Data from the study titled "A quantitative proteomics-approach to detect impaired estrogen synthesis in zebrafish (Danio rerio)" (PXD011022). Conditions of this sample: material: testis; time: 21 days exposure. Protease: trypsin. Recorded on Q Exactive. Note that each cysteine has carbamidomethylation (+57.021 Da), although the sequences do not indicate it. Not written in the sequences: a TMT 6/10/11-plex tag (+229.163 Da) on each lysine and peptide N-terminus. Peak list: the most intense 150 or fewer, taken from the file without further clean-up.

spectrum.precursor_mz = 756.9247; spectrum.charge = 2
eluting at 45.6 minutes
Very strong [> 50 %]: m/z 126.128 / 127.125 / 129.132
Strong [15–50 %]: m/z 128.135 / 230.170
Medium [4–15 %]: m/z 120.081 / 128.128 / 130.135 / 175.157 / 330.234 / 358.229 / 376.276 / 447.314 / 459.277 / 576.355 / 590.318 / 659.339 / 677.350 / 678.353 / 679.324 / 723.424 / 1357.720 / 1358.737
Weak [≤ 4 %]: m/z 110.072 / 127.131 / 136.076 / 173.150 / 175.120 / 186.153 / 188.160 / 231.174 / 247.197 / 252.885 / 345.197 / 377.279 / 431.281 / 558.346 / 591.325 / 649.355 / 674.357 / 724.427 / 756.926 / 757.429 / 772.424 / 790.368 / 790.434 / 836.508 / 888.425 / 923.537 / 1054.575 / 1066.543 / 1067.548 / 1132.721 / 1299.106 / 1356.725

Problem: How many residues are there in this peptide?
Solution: 9 residues long.

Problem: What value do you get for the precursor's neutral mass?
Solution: It is 1511.835 Da, since (m/z − 1.00728) × 2 gives that value.

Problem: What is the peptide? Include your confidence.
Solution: QTMSIFEAK [near certain, 99%]

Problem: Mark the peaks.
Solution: 376.276 y1+ +K; 447.314 y2+ +A; 576.355 y3+ +E; 723.424 y4+ +F; 836.508 y5+ +I; 923.537 y6+ +S; 1054.575 y7+ +M; 358.229 b1+ +Q; 459.277 b2+ +T; 590.318 b3+ +M; 677.350 b4+ +S; 790.434 b5+ +I; 1066.543 b7+ +FE; 558.346 y3-H2O+; 659.339 b4-H2O+; 772.424 b5-H2O+; 330.234 a1+; 431.281 a2+; 649.355 a4+; 756.926 precursor++; 120.081 F immonium; 230.170 intact tag; 126.128 reporter; 127.125 reporter; 127.131 reporter; 128.128 reporter; 128.135 reporter; 129.132 reporter; 130.135 reporter; 231.174 intact tag isotope; 377.279 y1+ isotope; 591.325 b3+ isotope; 678.353 b4+ isotope; 724.427 y4+ isotope; 757.429 precursor++ isotope; 1067.548 b7+ isotope

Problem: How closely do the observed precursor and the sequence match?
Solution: The m/z calculates to 756.9284, so the error is -5.0 ppm.